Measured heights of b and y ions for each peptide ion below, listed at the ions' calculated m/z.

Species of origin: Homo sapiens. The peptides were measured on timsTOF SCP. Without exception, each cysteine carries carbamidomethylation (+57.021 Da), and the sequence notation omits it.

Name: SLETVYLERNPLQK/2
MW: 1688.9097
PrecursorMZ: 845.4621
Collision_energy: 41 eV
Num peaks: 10
431.214 75 b4
485.308 8 y4
530.282 46 b5
599.351 100 y5
755.452 49 y6
884.495 7 y7
997.579 49 y8
1160.642 52 y9
1205.616 43 b10
1415.753 56 b12

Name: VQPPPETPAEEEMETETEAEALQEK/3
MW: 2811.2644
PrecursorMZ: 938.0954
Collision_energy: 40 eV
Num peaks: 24
276.155 47 y2
325.187 51 b3
404.214 54 y3
422.240 100 b4
517.298 84 y4
588.335 34 y5
624.801 81 y11(2+)
648.335 48 b6
689.323 74 y12(2+)
717.378 22 y6
749.383 62 b7
754.843 72 y13(2+)
788.415 27 y7
819.364 31 y14(2+)
883.885 59 y15(2+)
917.457 53 y8
917.473 33 b9
948.407 52 y16(2+)
1018.505 35 y9
1046.515 41 b10
1147.548 48 y10
1248.595 18 y11
1293.076 34 y23(2+)
1435.641 34 b13

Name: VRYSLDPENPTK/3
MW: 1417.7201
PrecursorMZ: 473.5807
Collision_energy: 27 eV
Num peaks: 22
230.132 4 y4(2+)
248.160 8 y2
253.640 7 b4(2+)
256.177 13 b2
310.182 9 b5(2+)
343.179 21 y6(2+)
345.213 40 y3
367.695 10 b6(2+)
400.693 12 y7(2+)
419.240 13 b3
457.235 5 y8(2+)
459.256 36 y4
506.272 100 b4
588.299 44 y5
619.356 21 b5
685.352 66 y6
734.383 42 b6
800.378 14 y7
831.436 5 b7
913.463 3 y8
960.479 3 b8
1074.521 5 b9